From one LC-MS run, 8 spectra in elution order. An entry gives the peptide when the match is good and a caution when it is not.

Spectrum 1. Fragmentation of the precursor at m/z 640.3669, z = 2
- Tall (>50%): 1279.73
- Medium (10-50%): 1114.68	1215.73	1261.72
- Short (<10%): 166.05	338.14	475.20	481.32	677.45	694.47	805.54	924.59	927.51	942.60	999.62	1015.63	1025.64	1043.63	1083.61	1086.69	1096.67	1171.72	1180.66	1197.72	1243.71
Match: VPRKPVKHTAM[Oxidation] - firm
Mods: oxidation on M11
Calculated mass: 1278.7231 Da
Explained intensity: 69%
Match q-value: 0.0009
Fragment assignments:
166.05,y1+
338.14,y3+
475.20,y4+
481.32,b4+
677.45,b6+
805.54,b7+
924.59,b8-H2O+
927.51,y8+
942.60,b8+
1025.64,b9-H2O+
1083.61,y9+
1086.69,a10+
1096.67,b10-H2O+
1114.68,b10+
1180.66,y10+
1279.73,p+

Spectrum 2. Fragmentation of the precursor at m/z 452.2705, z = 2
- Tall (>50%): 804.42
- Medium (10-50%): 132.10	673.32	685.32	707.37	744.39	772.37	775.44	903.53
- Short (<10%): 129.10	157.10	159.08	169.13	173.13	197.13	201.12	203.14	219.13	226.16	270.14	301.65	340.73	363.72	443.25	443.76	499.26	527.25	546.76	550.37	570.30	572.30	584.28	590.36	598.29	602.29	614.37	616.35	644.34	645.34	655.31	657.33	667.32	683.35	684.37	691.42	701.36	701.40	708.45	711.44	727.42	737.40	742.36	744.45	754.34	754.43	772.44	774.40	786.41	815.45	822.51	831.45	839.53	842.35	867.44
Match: KPKLM[Oxidation]SAI - good
Mods: oxidation on M5
Calculated mass: 902.5259 Da
Explained intensity: 18%
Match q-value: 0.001
Fragment assignments:
132.10,y1+
203.14,y2+
226.16,b2+
443.76,p-NH3++
550.37,b5-CH4SO+
614.37,b5+
701.40,b6+
711.44,y7-CH4SO+
754.43,b7-H2O+
772.44,b7+
775.44,y7+
903.53,p+

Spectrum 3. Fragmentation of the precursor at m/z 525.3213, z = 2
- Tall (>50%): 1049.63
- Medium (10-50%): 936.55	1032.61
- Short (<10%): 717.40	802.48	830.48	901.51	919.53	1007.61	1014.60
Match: HVRRNALAL - tentative
Fragment assignments:
717.40,b6-NH3+
830.48,b7-NH3+
901.51,b8-NH3+
1049.63,p+

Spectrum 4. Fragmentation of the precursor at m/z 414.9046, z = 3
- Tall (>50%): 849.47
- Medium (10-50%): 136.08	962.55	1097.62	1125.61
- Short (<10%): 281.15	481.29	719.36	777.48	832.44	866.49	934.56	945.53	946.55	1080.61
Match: LPRRPNDIYV - good
Mods: none
Calculated mass: 1241.6881 Da
Explained intensity: 93%
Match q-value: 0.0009
Fragment assignments:
136.08,Imm-Y
281.15,y2+
832.44,b7-NH3+
849.47,b7+
934.56,a8+
945.53,b8-NH3+
962.55,b8+
1097.62,a9+
1125.61,b9+

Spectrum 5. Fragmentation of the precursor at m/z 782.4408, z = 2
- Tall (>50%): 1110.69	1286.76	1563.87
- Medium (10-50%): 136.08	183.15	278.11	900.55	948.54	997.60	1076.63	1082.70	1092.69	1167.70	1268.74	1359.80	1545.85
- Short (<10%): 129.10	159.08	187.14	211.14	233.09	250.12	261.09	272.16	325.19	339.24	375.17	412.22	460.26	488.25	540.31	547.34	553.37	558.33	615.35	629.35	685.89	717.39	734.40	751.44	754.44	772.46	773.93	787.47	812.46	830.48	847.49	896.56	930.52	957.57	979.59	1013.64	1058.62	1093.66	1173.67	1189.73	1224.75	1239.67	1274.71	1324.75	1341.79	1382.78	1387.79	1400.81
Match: YNPIKTLKTNTIGT - firm
Mods: none
Calculated mass: 1562.8668 Da
Explained intensity: 69%
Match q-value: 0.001
Fragment assignments:
136.08,Imm-Y
159.08,y2-H2O+
183.15,int PI-CO
211.14,int PI
250.12,a2+
261.09,b2-NH3+
272.16,y3-H2O+
278.11,b2+
325.19,int NPI
339.24,int PIK
375.17,b3+
460.26,a4+
488.25,b4+
553.37,int PIKTL
629.35,b11-NH3++
685.89,b12-NH3++
717.39,b6+
734.40,y7+
773.93,p-NH3++
812.46,b7-H2O+
830.48,b7+
847.49,y8+
930.52,y9-H2O+
948.54,y9+
1058.62,y10-H2O+
1076.63,y10+
1173.67,b10+
1268.74,y12-H2O+
1274.71,b11+
1286.76,y12+
1359.80,a12+
1382.78,y13-H2O+
1387.79,b12+
1400.81,y13+
1563.87,p+

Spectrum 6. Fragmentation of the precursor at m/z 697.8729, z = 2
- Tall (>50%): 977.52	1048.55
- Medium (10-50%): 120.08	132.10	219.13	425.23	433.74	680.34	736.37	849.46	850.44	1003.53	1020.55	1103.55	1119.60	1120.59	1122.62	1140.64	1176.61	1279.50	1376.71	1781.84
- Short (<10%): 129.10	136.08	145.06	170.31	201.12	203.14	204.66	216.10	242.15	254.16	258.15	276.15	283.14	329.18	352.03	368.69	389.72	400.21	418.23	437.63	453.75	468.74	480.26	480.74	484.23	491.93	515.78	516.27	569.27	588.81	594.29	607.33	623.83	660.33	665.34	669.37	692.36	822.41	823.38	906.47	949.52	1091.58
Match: APRGPGAELQAAGSL - firm
Mods: none
Calculated mass: 1393.7314 Da
Explained intensity: 57%
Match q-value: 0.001
Fragment assignments:
132.10,y1+
145.06,int GS
201.12,y2-H2O+
216.10,int AGS
219.13,y2+
242.15,int LQ
254.16,int PR
258.15,y3-H2O+
276.15,y3+
329.18,y4-H2O+
368.69,b8++
400.21,y5-H2O+
418.23,y5+
425.23,b9++
480.26,b10-H2O++
480.74,b10-NH3++
515.78,b11-H2O++
516.27,b11-NH3++
588.81,b13++
607.33,b7+
736.37,b8+
849.46,b9+
949.52,a10+
977.52,b10+
1048.55,b11+
1119.60,b12+
1176.61,b13+

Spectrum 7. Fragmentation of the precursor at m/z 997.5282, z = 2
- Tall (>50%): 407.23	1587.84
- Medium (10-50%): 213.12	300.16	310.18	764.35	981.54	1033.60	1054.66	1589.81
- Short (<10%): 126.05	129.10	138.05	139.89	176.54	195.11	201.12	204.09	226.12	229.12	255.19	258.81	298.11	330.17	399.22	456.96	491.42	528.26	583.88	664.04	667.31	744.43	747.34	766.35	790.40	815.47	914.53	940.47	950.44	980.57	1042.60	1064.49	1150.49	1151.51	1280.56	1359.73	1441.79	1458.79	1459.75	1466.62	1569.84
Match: IPYKIEAVQSETVEPPPP - firm
Mods: none
Calculated mass: 1993.0408 Da
Explained intensity: 59%
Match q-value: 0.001
Fragment assignments:
195.11,y2-H2O+
201.12,int TV
213.12,y2+
229.12,int VE
300.16,int EAV
310.18,y3+
407.23,y4+
744.43,b6+
815.47,b7+
914.53,b8+
1042.60,b9+
1359.73,b12+
1441.79,b13-NH3+
1458.79,b13+
1569.84,b14-H2O+
1587.84,b14+

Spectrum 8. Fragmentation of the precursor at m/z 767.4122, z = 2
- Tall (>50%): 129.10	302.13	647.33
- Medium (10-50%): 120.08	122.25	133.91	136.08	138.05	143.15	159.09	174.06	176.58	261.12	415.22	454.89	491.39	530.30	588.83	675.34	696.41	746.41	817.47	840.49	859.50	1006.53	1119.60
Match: SDVIIM[Oxidation]LVGNKTDL - good
Mods: oxidation on M6
Calculated mass: 1532.8120 Da
Explained intensity: 45%
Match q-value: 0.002
Fragment assignments:
261.12,int IM[Oxidation]
302.13,b3+
415.22,b4+
647.33,y6+
675.34,b6+
746.41,y7+
859.50,y8+
1006.53,y9+
1119.60,y10+

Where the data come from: The sample under study is from Homo sapiens. Recorded for this sample: strain: C1R.B*07:02; material: B-lymphoblastoid cells; genotype: transfected with HLA-B*07:02; treatment: uninfected; extract: HLA class I peptides immunopurified with W6/32 antibody; fraction: pool 6. There was no protease digestion in this experiment. Acquired on Q Exactive.